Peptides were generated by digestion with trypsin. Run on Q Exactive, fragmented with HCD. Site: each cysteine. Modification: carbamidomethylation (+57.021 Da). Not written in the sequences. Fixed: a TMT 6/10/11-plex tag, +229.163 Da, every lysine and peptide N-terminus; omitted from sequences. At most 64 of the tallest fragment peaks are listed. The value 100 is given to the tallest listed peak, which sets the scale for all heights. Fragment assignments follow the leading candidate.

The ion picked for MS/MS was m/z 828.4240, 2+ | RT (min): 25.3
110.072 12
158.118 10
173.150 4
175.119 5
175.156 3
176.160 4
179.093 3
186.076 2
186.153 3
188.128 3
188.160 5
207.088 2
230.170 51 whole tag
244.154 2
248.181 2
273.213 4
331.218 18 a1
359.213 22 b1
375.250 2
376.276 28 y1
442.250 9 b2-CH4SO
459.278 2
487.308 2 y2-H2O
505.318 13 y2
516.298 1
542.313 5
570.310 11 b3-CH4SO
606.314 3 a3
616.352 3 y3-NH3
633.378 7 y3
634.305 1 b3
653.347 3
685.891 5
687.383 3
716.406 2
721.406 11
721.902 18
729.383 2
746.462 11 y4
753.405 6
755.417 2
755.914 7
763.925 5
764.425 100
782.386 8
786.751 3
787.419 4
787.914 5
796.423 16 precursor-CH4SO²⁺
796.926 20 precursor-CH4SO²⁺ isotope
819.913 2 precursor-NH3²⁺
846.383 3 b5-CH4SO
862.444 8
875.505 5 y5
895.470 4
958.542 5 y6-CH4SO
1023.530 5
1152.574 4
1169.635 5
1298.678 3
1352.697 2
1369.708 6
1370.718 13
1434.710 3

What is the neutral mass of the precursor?
1654.833 Da, where the mass equals 2 times (m/z − 1.00728).

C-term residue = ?
Lysine, K.

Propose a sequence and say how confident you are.
1. EM[Oxidation]QM[Oxidation]ELQEK [99%]